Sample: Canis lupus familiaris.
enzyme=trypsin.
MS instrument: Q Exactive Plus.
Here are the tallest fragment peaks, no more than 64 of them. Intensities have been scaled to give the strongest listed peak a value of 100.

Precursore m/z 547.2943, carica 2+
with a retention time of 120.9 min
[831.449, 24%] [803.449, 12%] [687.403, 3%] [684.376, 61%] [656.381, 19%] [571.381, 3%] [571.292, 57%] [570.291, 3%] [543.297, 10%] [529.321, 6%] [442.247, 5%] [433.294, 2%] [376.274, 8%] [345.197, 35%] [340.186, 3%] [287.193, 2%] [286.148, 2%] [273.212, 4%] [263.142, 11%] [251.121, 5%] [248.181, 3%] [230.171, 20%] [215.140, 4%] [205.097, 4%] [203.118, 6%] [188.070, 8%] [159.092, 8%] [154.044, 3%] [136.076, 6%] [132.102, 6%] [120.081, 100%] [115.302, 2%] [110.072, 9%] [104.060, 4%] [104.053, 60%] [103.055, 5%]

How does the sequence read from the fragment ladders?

The neutral mass is 1092.574 Da for the 2+ precursor at m/z 547.2943.

b series (read from the N-terminus; start 1.007, a proton):
b1 345.197: +344.190 = D with the terminal +229.16
b2 442.247: +97.050 = P
b3 571.292: +129.045 = E
b4 684.376: +113.084 = L/I
b5 831.449: +147.073 = F
Going from the last b ion to the whole peptide (MH+ minus water): 244.12 = a gap consistent with F + P, or L/I + M

Combined: [TMT6plex]-DPELF(244.12 Da). These steps give only the mass of each gap. Any L could be I.

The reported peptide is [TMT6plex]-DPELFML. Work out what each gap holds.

- ML: calculated 244.125, observed 244.12
Whole peptide: calculated 1092.573 Da, measured 1092.574.

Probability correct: 0.98
Ions assigned:
Imm-M	104.05
Imm-F	120.08
y1	132.10
tag ion	230.17
y2	263.14
internal PEL	340.19
b1	345.20
b2	442.25
a3	543.30
b3	571.29
a4	656.38
b4	684.38
a5	803.45
b5	831.45